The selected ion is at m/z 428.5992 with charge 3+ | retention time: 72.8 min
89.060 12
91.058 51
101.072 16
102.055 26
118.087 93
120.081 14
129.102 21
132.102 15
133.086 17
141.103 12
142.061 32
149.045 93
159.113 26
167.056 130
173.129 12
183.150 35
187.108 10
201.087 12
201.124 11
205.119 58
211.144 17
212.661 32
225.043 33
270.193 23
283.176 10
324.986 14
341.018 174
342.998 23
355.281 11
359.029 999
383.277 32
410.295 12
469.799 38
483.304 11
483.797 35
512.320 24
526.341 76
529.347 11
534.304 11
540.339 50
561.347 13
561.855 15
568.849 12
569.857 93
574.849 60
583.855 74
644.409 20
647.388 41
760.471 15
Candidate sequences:
- RLLEQGRLLSV: 99%
Modified residues: none
Calculated mass: 1282.7721 Da
Share of listed intensity explained: 20%
Bonds covered: 7 of 10
From protein: Ventral anterior homeobox 2 (VAX2, Q9UIW0)
Position in protein: 184-194
Organism: Homo sapiens
Observed mass: 1282.776 Da
Fragment matches:
imm. Q 101.072
imm. E 102.055
y1 118.087
y2-H2O 187.108
y2 205.119
b2 270.193
a3 355.281
b3 383.277
b8^2+ 483.797
b4 512.320
b9^2+ 540.339
b10-H2O^2+ 574.849
b10^2+ 583.855
y6 644.409

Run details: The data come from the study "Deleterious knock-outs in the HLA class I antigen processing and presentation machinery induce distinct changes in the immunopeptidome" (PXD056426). The sample under study is from Homo sapiens. Recorded for this sample: strain: HAP1; material: cultured cells; extract: HLA class I immunopeptides (W6/32 immunoprecipitation). The peptides were not produced by a protease digestion step. Fragment spectra were generated by HCD and measured on Q Exactive HF.